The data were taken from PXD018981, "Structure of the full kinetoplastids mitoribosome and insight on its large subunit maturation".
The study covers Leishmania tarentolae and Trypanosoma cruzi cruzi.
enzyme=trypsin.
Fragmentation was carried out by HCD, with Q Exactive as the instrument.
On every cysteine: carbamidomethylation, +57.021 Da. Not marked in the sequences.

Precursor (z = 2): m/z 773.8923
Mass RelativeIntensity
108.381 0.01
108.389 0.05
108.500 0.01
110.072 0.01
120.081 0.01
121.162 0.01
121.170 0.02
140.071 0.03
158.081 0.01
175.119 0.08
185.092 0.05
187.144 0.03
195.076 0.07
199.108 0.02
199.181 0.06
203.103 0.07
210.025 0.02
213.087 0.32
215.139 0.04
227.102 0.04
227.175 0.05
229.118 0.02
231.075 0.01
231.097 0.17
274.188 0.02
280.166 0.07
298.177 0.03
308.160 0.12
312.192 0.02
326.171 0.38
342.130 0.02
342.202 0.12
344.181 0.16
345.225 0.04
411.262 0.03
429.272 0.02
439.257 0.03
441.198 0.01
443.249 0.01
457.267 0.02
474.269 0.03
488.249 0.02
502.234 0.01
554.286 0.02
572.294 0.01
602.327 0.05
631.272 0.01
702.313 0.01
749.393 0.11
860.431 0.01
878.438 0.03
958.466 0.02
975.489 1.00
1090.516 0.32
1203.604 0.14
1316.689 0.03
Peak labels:
m/z 975.489: y8
m/z 326.171: b3-H2O
m/z 213.087: b2-H2O
m/z 1090.516: y9
m/z 231.097: b2
m/z 344.181: b3
m/z 1203.604: y10
m/z 342.202: internal-LLD
m/z 749.393: y6
m/z 175.119: y1
m/z 203.103: a2
m/z 199.181: internal-LL-CO
m/z 227.175: internal-LL
m/z 602.327: y5
m/z 215.139: internal-TL
m/z 345.225: y3
m/z 227.102: internal-PE
m/z 439.257: b4-H2O
m/z 187.144: internal-TL-CO
m/z 474.269: y4
m/z 878.438: y7
m/z 1316.689: y11
m/z 229.118: internal-LD
m/z 457.267: b4
m/z 554.286: b5-H2O
m/z 199.108: internal-PE-CO
m/z 488.249: y8 2+
m/z 958.466: y8-NH3
m/z 274.188: y2
m/z 429.272: a4
m/z 342.130: internal-DPE
m/z 443.249: internal-TLLD
m/z 120.081: immonium F
m/z 572.294: b5
m/z 631.272: internal-PEFQE
m/z 860.431: y7-H2O
m/z 702.313: internal-PEFQEA
Best candidate: ETLLDPEFQEAVR
Chance of being right: 0.99
Lower-ranked matches: n/a
Bonds covered: 11 of 12
From protein: Uncharacterized protein (LtaPh_3510000, A0A640KYG1)
Position in protein: 458-470